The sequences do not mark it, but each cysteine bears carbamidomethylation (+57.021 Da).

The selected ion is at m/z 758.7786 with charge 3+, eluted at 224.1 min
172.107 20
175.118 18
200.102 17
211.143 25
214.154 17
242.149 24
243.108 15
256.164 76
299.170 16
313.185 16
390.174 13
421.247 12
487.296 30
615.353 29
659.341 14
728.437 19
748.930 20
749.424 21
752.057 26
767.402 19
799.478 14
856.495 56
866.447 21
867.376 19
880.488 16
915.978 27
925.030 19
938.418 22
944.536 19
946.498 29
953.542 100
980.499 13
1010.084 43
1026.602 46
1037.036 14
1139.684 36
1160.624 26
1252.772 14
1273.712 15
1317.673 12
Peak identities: 175.118 = y1, 214.154 = IQ-CO internal, 242.149 = IQ internal, 256.164 = b3, 299.170 = IQG internal, 313.185 = AIQ internal, 487.296 = y5, 615.353 = y6, 728.437 = y7, 799.478 = y8, 856.495 = y9, 925.030 = y19++, 944.536 = y20-H2O++, 953.542 = y20++, 1010.084 = y21++, 1026.602 = y11, 1139.684 = y12, 1252.772 = y13
Likeliest peptide: AALLGTTSLGHIIGIGAIQGLAAR
Probability correct: 99%
Elemental formula: C101H176N30O29
Monoisotopic mass: 2273.3219 Da
Mass error: -3.5 ppm
Share of listed intensity explained: 59%
Backbone bonds with an ion: 12 of 23
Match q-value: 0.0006
Precursor neutral mass: 2273.314 Da
Specificity: one end was not made by the enzyme
Order not fixed by the main ion series: A1-L3, T6-H11, G14-I15, G20-A23

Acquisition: The sample: organism: Synechococcus; treatment: cyanophage infection. The enzyme used for digestion was trypsin. Fragmentation was carried out by HCD, with Q Exactive as the instrument.